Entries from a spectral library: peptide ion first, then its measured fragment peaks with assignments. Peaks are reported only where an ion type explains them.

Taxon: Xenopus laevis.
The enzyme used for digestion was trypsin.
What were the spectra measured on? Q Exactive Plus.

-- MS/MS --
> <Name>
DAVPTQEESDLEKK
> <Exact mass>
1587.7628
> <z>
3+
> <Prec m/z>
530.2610
(129.102, 40) <y1-18>; (130.086, 6) <y1-17>; (147.112, 14) <y1>; (159.076, 73) <a2>;
(169.133, 6) <int. VP-28>; (171.112, 31) <int. AV>; (181.096, 4) <int. PT-18>; (187.071, 100) <b2>;
(197.128, 5) <int. VP>; (199.107, 18) <int. PT>; (230.112, 5) <int. TQ>; (258.107, 3) <int. QE>;
(258.144, 4) <a3>; (275.206, 20) <y2>; (286.139, 5) <b3>; (309.156, 13) <int. PTQ-18>;
(327.166, 5) <int. PTQ>; (387.152, 3) <int. QEE>; (404.251, 6) <y3>; (445.191, 3) <int. ESDL>;
(456.207, 6) <int. PTQE>; (517.335, 13) <y4>; (544.264, 4) <y9-18^2+>; (544.762, 18) <y9-17^2+>;
(553.268, 4) <y9^2+>; (603.797, 14) <y10^2+>; (643.313, 4) <y11-18^2+>; (643.811, 4) <y11-17^2+>;
(652.321, 47) <y11^2+>; (719.393, 17) <y6>; (848.433, 16) <y7>; (959.466, 4) <y8-18>;
(977.472, 27) <y8>; (1088.515, 12) <y9-17>; (1105.535, 14) <y9>; (1206.581, 18) <y10>
Reliability: 99%

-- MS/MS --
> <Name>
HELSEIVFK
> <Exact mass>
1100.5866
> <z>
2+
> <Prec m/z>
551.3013
(84.045, 9) <immonium E-18>; (84.081, 52) <immonium K-17>; (86.097, 100) <immonium L/I>; (110.072, 100) <immonium H>;
(120.081, 55) <immonium F>; (129.102, 56) <y1-18>; (130.086, 21) <y1-17>; (147.113, 41) <y1>;
(249.099, 7) <b2-18>; (267.109, 39) <b2>; (294.181, 37) <y2>; (393.246, 8) <y3>;
(596.266, 11) <b5>; (709.346, 24) <b6>; (808.405, 7) <b7>; (835.491, 8) <y7>
Reliability: 99%

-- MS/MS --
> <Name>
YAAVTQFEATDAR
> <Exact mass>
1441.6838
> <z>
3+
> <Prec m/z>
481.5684
(101.071, 12) <immonium Q>; (102.055, 14) <immonium E>; (120.081, 100) <immonium F>; (136.075, 29) <immonium Y>;
(173.128, 22) <int. VT-28>; (175.119, 5) <y1>; (201.123, 10) <int. VT>; (207.112, 13) <a2>;
(229.130, 3) <y2-17>; (230.113, 3) <int. TQ>; (235.107, 15) <b2>; (246.155, 56) <y2>;
(259.109, 3) <int. FE-18>; (277.119, 4) <int. FE>; (306.144, 17) <b3>; (361.183, 3) <y3>;
(462.227, 13) <y4>; (488.251, 5) <b5-18>; (533.266, 33) <y5>; (644.298, 6) <y6-18>;
(662.310, 27) <y6>; (809.371, 16) <y7>
Reliability: 99%

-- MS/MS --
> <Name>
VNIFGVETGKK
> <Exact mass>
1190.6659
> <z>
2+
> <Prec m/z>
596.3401
(84.081, 6) <immonium K-17>; (86.097, 28) <immonium L/I>; (120.081, 6) <immonium F>; (129.102, 15) <y1-18>;
(147.112, 8) <y1>; (186.123, 7) <a2>; (197.092, 15) <b2-17>; (200.139, 6) <int. NI-28>;
(214.118, 100) <b2>; (228.133, 6) <int. NI>; (327.201, 15) <b3>; (332.226, 5) <y3>;
(433.275, 15) <y4>; (562.312, 6) <y5>; (718.409, 33) <y7>; (865.477, 51) <y8>
Reliability: 99%

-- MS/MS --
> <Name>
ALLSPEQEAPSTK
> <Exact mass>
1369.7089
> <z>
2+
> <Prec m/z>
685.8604
(102.055, 9) <immonium E>; (157.133, 80) <a2>; (185.128, 100) <b2>; (201.123, 18) <int. LS>;
(227.103, 14) <int. PE>; (298.212, 39) <b3>; (355.160, 10) <int. PEQ>; (432.243, 55) <y4>;
(484.733, 11) <y9-18^2+>; (493.739, 77) <y9^2+>; (503.282, 13) <y5>; (537.261, 11) <y10^2+>;
(632.323, 13) <y6>; (760.386, 14) <y7>; (986.481, 85) <y9>; (1073.500, 32) <y10>
Reliability: 99%

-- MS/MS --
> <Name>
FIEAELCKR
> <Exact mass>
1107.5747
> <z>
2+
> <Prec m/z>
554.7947
(86.097, 46) <immonium L/I>; (120.081, 79) <immonium F>; (175.119, 24) <y1>; (233.165, 100) <a2>;
(261.159, 25) <b2>; (415.711, 8) <y7-18^2+>; (481.258, 6) <y8^2+>; (519.309, 7) <y4>;
(648.349, 9) <y5>; (719.382, 29) <y6>; (848.433, 73) <y7>
Reliability: 99%